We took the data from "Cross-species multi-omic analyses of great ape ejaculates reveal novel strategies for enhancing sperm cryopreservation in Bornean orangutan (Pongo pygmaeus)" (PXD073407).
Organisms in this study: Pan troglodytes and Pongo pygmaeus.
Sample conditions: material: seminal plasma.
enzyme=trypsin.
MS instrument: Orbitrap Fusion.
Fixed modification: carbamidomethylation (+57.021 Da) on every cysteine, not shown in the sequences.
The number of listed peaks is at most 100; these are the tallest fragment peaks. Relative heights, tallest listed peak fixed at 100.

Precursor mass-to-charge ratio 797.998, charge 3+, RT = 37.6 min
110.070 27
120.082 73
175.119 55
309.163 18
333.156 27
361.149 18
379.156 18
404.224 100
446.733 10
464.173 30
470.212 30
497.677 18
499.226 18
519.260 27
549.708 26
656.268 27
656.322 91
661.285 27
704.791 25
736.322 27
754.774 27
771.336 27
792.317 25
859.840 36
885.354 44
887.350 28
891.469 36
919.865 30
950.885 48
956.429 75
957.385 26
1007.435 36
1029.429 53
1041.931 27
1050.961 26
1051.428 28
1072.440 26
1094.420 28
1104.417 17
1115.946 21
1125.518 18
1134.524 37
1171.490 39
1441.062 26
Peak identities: y1 = 175.119, y3 = 404.224, y4 = 519.260, y5 = 656.322, y6 = 771.336, y8 = 956.429, y15^2 = 950.885, y16^2 = 1007.435, y17^2 = 1050.961, b4 = 379.156, y17-H2O^2 = 1041.931, y18-NH3^2 = 1115.946, b4-H2O = 361.149, b15-H2O^2 = 859.840, precursor-NH3^3 = 792.317, imm. H = 110.070, imm. F = 120.082
Ranking:
1. GSFSIQYTYHVDANDHDQTR, carrying a potassium ion in place of a proton (+37.956 Da) at an undetermined site	40%
Observed mass: 2390.972 Da